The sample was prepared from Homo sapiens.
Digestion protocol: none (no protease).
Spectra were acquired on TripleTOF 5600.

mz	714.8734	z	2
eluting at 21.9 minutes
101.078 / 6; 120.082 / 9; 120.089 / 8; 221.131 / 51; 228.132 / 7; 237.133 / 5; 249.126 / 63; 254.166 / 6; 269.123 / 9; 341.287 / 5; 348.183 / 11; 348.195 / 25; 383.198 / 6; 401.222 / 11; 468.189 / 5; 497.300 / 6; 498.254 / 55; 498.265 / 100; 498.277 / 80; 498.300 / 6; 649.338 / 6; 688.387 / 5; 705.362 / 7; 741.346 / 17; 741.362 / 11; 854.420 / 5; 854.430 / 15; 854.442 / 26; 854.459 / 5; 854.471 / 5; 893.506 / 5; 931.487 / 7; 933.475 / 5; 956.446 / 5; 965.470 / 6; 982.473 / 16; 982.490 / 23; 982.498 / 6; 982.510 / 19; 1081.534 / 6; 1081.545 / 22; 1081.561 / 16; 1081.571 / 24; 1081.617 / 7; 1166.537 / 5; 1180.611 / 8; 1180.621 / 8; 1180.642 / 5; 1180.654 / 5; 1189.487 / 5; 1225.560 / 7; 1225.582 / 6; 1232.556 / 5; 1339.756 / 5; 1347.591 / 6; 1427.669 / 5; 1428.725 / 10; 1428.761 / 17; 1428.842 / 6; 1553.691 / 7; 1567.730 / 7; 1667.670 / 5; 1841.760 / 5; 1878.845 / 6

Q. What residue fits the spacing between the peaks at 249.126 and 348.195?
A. The peaks are 99.069 apart, matching valine (V) with residue mass 99.068.

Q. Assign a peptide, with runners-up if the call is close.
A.
1. TFVVQLQDPREP, 99%

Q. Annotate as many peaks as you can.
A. y3 (401.222); y4 (498.265); y6 (741.346); y7 (854.442); y8 (982.498); y9 (1081.561); y10 (1180.642); b2 (249.126); b3 (348.195); b8 (931.487); y3-H2O (383.198); y8-NH3 (965.470); a2 (221.131); prec (1428.761); F immonium (120.082)

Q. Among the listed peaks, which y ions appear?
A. y3, y4, y6, y7, y8, y9 and y10.

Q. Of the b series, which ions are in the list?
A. b2, b3 and b8.

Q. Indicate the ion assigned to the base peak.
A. The peak at m/z 498.265 is y4: the last 4 residues (PREP), charge 1+.